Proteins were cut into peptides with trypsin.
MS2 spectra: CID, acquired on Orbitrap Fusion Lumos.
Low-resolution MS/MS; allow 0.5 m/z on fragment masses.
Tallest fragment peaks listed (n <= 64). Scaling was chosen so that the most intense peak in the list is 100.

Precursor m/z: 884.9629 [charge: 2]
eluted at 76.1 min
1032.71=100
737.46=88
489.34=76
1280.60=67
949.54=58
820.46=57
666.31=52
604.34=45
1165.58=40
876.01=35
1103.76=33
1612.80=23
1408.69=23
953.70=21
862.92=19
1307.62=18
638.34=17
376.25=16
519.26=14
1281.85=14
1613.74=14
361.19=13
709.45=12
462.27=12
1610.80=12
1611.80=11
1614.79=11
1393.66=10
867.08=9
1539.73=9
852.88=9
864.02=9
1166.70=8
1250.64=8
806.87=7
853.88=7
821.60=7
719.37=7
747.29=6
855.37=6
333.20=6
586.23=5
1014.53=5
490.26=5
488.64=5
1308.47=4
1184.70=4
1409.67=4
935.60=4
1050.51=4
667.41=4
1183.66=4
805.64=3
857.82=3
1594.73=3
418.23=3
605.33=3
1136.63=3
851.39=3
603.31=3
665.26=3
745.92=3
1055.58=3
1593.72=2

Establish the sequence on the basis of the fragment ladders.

Precursor m/z = 884.9629, charge = 2+, neutral mass = 1767.911 Da.

y ladder, read from the C-terminal end, beginning with water plus a proton (19.018):
y1 376.25: +357.23 = K(+229.16)
y2 489.34: +113.09 = L/I
y3 604.34: +115.00 = D
y5 820.46: +216.12 = possibly D + T, or E + S
y6 935.60: +115.14 = D
y7 1032.71: +97.11 = P
y8 1103.76: +71.05 = A
y9 1250.64: +146.88 = F
y10 1307.62: +56.98 = G
y11 1408.69: +101.07 = T
Last y ion to MH+: 360.23 = M with the terminal +229.16

b ladder, read from the N-terminal end, beginning with a proton (1.007):
b1 361.19: +360.18 = M with the terminal +229.16
b2 462.27: +101.08 = T
b3 519.26: +56.99 = G
b4 666.31: +147.05 = F
b5 737.46: +71.15 = A
b7 949.54: +212.08 = possibly D + P, or L/I + V
b8 1050.51: +100.97 = T
b9 1165.58: +115.07 = D
b10 1280.60: +115.02 = D
b11 1393.66: +113.06 = L/I
How far from the last b ion to MH+ minus water? 357.25 = K(+229.16)

The peptide comes out as (tmt)-MTGFAPDTDDLK(tmt), calculated mass 1767.912 Da. Telling L from I takes more than these masses.

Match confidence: 0.99
Annotated peaks: 1032.71 -> y7; 737.46 -> b5; 489.34 -> y2; 1280.60 -> b10; 949.54 -> b7; 820.46 -> y5; 666.31 -> b4; 604.34 -> y3; 1165.58 -> b9; 876.01 -> prec-H2O²⁺; 1103.76 -> y8; 1408.69 -> y11; 1307.62 -> y10; 638.34 -> a4; 376.25 -> y1; 519.26 -> b3; 361.19 -> b1; 709.45 -> a5; 462.27 -> b2; 1393.66 -> b11; 1166.70 -> b9 13C; 1250.64 -> y9; 821.60 -> y5 13C; 333.20 -> a1; 1014.53 -> y7-H2O; 490.26 -> y2 13C; 1308.47 -> y10 13C; 1409.67 -> y11 13C; 935.60 -> y6; 1050.51 -> b8; 667.41 -> b4 13C; 605.33 -> y3 13C